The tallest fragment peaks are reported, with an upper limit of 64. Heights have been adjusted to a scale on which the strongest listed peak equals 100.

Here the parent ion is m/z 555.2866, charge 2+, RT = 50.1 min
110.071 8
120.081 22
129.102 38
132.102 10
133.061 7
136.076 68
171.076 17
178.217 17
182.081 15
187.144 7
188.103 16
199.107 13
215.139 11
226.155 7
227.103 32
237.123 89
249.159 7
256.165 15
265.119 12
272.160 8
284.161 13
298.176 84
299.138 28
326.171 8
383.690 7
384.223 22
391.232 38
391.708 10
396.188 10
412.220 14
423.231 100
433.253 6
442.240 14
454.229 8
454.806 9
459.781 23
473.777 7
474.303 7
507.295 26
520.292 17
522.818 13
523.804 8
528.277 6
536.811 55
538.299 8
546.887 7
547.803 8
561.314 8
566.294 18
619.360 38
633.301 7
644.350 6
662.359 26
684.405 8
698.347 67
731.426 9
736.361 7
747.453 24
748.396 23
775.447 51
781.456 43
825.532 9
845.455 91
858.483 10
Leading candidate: TYPEVVRM[Oxidation]V
How sure: 99%
Molecular formula: C49H80N12O15S
Theoretical neutral mass: 1108.5587 Da
Mass error: -0.0 ppm
Matched intensity: 33%
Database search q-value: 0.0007
Organism: Homo sapiens
Stretches of unproven order: T1-Y2, P3-E4, V6-R7, M8-V9
Peak annotations: immonium Y at 136.08, a2 at 237.12, b2 at 265.12, internal PEV at 326.17, b7 2+ at 423.23, y4 at 520.29, y5 at 619.36, y6-CH4SO at 684.41, y7-CH4SO at 781.46, b7 at 845.46

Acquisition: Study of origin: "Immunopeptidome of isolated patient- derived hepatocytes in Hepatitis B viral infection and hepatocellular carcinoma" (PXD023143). Origin (species): Homo sapiens. The sample: extract: HLA-I bound peptides (immunoprecipitation). Undigested sample; no protease applied. The instrument in this experiment was Orbitrap Fusion Lumos; ions were fragmented by HCD.